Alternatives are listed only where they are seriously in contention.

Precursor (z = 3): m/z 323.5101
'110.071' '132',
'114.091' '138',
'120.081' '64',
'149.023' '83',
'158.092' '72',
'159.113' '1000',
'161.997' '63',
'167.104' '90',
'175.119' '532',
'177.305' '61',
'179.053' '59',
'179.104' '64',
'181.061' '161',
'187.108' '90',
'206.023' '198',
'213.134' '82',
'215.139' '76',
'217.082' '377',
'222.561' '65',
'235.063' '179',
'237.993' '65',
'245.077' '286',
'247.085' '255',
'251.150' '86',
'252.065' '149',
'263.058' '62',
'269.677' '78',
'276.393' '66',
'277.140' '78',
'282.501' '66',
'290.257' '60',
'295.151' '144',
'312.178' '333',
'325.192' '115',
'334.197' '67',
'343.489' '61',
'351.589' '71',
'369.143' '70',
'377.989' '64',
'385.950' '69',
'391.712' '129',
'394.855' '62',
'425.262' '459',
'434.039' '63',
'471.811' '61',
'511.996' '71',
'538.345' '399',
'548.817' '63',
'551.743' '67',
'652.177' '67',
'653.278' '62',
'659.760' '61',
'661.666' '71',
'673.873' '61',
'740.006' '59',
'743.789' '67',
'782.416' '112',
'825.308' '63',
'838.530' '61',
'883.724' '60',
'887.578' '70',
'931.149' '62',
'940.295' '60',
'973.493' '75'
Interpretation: SVDELLHR
Reliability: 0.99
PTMs: none; Precursor error: -0.2 ppm; Intensity explained: 55%; Cleavages seen: 6 of 7; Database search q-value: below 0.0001; Measured neutral mass: 967.508 Da; Residues whose order the peaks leave open: S1-V2
Fragment assignments:
159.113  a2
175.119  y1
425.262  y3
538.345  y4
217.082  internal DE-CO
312.178  y2
245.077  internal DE
295.151  y2-NH3
110.071  H immonium
391.712  y6 2+
325.192  y5-H2O 2+
782.416  y6
187.108  b2
251.150  internal LH
213.134  y3 2+
269.677  y4 2+
158.092  y1-NH3
334.197  y5 2+

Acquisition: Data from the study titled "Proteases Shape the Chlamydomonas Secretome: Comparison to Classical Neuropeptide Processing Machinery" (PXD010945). The sample was prepared from Chlamydomonas reinhardtii. Recorded for this sample: material: soluble secretome of mating gametes; extract: SDS-PAGE gel slice, tryptic digest. Proteins were subjected to digestion with trypsin. Instrument used: Orbitrap Fusion.